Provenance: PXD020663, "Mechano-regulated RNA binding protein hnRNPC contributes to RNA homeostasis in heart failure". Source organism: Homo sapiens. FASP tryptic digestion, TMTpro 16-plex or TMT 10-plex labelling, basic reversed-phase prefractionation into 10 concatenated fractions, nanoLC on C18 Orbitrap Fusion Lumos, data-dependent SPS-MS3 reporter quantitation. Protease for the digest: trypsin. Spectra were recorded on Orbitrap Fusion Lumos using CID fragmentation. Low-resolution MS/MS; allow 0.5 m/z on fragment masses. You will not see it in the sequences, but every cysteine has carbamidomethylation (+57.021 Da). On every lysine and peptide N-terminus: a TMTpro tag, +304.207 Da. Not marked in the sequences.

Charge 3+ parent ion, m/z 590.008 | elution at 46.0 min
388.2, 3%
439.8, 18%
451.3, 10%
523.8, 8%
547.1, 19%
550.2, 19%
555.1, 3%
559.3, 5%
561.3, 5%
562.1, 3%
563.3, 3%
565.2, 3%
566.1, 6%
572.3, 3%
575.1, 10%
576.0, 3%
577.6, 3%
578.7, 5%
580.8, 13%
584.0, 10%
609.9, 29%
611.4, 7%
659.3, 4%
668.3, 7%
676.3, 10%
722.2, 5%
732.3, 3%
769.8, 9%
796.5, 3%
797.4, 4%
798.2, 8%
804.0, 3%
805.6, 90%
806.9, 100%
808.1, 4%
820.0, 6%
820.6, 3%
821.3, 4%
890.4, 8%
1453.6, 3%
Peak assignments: 451.3 y1 +K, 550.2 y2 +V, 722.2 y4 +GD, 439.8 y5(2+) +R, 611.4 y8(2+) +EVD, 676.3 b3 +LEE, 890.4 b5 +VD, 523.8 b6(2+) +R, 609.9 b8(2+) +GD, 547.1 y7(2+) or b2, 584.0 prec-H2O(3+)
Candidate: LEEVDRGDVK
Assignment confidence: firm, 99%
Also possible: none
Molecular formula: C64[13C]14H132N16[15N]4O25
Share of listed intensity explained: 31%
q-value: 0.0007
Source protein: Xin actin-binding repeat-containing protein 2 (XIRP2, A4UGR9)
Position in protein: 762-771
Taxon: Homo sapiens